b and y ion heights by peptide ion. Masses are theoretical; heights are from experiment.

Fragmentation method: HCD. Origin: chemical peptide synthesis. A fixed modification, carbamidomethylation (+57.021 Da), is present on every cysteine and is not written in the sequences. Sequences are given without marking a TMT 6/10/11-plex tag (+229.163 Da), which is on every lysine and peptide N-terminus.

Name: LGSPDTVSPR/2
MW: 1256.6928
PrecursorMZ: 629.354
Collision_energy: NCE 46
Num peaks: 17
175.119 511 y1+
272.172 568 y2+
343.254 420 b1+
359.204 204 y3+
386.203 11 y7++
400.276 386 b2+
458.272 114 y4+
487.308 760 b3+
559.320 999 y5+
674.347 34 y6+
699.387 942 b5+
771.400 102 y7+
800.435 295 b6+
858.432 34 y8+
899.504 34 b7+
915.453 136 y9+
986.536 23 b8+

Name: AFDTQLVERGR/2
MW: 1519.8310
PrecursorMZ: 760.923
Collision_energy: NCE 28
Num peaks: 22
175.119 250 y1+
232.140 260 y2+
301.207 360 b1+
388.242 230 y3+
448.276 150 b2+
479.775 280 y8++
517.284 50 y4+
537.289 40 y9++
563.303 999 b3+
610.823 40 y10++
616.353 50 y5+
645.356 130 b9++
664.350 120 b4+
673.867 170 b10++
729.437 80 y6+
792.409 310 b5+
905.493 280 b6+
958.543 470 y8+
1004.561 150 b7+
1073.570 60 y9+
1133.604 210 b8+
1220.638 60 y10+

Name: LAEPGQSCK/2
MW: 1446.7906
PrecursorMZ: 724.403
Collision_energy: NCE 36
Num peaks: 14
343.254 350 b1+
376.276 130 y1+
414.291 290 b2+
453.239 30 y6++
536.306 90 y2+
543.334 679 b3+
623.338 170 y3+
640.387 30 b4+
751.397 40 y4+
808.418 90 y5+
825.467 50 b6+
905.471 999 y6+
1034.514 130 y7+
1105.551 260 y8+

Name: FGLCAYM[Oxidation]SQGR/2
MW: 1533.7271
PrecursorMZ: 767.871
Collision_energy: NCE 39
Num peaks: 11
175.119 628 y1+
232.140 143 y2+
360.199 342 y3+
377.239 657 b1+
434.260 628 b2+
447.231 371 y4+
547.344 542 b3+
707.375 771 b4+
757.330 29 y6+
778.412 999 b5+
941.475 485 b6+

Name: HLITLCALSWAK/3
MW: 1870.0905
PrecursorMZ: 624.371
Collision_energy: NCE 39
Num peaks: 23
240.660 20 b2++
297.202 90 b3++
317.200 20 y3++
347.726 350 b4++
367.229 220 b1+
376.276 699 y1+
404.268 130 b5++
447.313 999 y2+
480.313 310 b2+
484.283 200 b6++
519.802 60 b7++
593.397 380 b3+
619.860 10 b9++
633.392 410 y3+
694.445 250 b4+
720.424 509 y4+
807.529 180 b5+
833.508 90 y5+
904.545 40 y6+
967.560 70 b6+
1038.597 80 b7+
1064.576 10 y7+
1151.681 10 b8+

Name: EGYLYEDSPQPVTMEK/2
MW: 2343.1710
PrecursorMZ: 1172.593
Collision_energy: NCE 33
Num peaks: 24
359.213 330 b1+
376.276 669 y1+
416.234 190 b2+
505.318 330 y2+
579.298 629 b3+
579.823 20 y8++
636.359 340 y3+
692.382 699 b4+
737.406 639 y4+
836.475 40 y5+
855.445 370 b5+
933.528 929 y6+
984.488 290 b6+
1061.586 60 y7+
1099.515 999 b7+
1158.639 480 y8+
1186.547 350 b8+
1245.671 549 y9+
1360.698 90 y10+
1411.658 210 b10+
1489.741 70 y11+
1607.779 30 b12+
1652.804 50 y12+
1765.888 20 y13+

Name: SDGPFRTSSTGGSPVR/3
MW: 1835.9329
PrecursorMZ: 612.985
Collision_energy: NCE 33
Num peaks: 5
175.119 300 y1+
432.229 699 b2+
703.363 999 y14++
733.857 200 b13++
831.918 200 b15++

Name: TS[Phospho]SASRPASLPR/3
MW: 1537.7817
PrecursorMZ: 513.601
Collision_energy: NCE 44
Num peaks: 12
175.119 509 y1+
272.172 290 y2+
320.692 100 y6++
331.218 90 b1+
385.256 60 y3+
398.743 30 y7++
442.259 40 y8++
472.288 250 y4+
477.778 50 y9++
521.294 80 y10++
543.325 230 y5+
640.378 999 y6+

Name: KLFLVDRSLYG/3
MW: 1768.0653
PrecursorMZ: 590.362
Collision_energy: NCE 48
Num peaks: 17
239.103 330 y2+
294.218 569 b1++
350.760 689 b2++
424.294 999 b3++
480.836 769 b4++
530.370 210 b5++
587.884 669 b6++
595.320 719 y5+
700.512 100 b2+
710.347 100 y6+
809.415 130 y7+
847.581 120 b3+
922.499 150 y8+
960.665 80 b4+
1069.568 100 y9+
1174.760 80 b6+
1182.652 70 y10+